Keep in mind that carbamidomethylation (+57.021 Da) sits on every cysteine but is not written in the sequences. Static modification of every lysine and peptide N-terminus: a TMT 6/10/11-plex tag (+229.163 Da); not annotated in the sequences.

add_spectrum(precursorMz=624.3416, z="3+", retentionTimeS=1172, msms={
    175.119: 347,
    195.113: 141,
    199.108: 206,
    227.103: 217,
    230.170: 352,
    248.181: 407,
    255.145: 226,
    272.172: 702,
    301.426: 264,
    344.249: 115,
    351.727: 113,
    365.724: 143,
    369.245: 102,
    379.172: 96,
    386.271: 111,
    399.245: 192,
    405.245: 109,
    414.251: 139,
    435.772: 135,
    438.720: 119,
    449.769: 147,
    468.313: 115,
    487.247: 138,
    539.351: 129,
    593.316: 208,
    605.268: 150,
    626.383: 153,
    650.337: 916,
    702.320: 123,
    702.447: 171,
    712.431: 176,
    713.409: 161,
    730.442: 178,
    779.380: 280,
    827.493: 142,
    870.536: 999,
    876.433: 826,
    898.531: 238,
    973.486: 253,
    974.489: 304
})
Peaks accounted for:
175.12: y1
272.17: y2
593.32: y5
650.34: y6
779.38: y7
876.43: y8
438.72: y8^2
973.49: y9
487.25: y9^2
386.27: b1
730.44: b5
365.72: b5^2
827.49: b6
414.25: b6^2
898.53: b7
449.77: b7^2
255.15: y2-17
468.31: b2-17
539.35: b3-17
626.38: b4-17
712.43: b5-18
713.41: b5-17
405.25: b6-18^2
702.45: a5
870.54: a7
195.11: internal PP
199.11: internal PE-28
227.10: internal PE
379.17: internal GPSH
605.27: internal PEGPSH
230.17: tag ion
974.49: y9 13C
Assignment: RVASSPAPPEGPSHPR (very strong)
Mods: only the fixed ones | Chemical formula: C78[13C]4H132N25[15N]O24 | Precursor error: +0.9 ppm | Share of listed intensity explained: 86% | Bond coverage: 10 of 15 | Neutral mass: 1870.003 Da | Order taken from the database: V2-S5, P12-H14

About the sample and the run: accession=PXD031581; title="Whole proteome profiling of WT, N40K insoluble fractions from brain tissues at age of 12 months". Source species: Mus musculus. Sample conditions: run type: fraction series; material: hippocampus; time: 12 months of age; extract: RIPA-insoluble fraction (8 M urea, 2% SDS); tmt mix: wild type and N40K transgenic; fraction: 30. The proteins underwent trypsin digestion. Peptides were fragmented with HCD and the spectra were recorded on Q Exactive HF.